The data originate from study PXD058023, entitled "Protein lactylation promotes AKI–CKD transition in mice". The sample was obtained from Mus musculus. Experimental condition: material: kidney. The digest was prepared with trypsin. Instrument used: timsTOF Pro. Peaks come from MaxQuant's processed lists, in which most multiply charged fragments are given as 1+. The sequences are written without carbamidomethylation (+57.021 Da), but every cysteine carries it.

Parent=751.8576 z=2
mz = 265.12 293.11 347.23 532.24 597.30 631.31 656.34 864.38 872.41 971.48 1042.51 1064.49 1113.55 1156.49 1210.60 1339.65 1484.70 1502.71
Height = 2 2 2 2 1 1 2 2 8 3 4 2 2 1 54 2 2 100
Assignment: YEPAAVSEHGDK[+72.0211]K - 0.90
Modified residues: lactylation on K12 | Chemical formula: C65H99N17O24 | Matched intensity: 97%
Matched peaks:
265.12,a2
293.11,b2
347.23,y2
532.24,b5
597.30,y11-NH3^2+
631.31,b6
656.34,y5
872.41,y7
971.48,y8
1042.51,y9
1113.55,y10
1156.49,b11
1210.60,y11
1339.65,y12
1502.71,precursor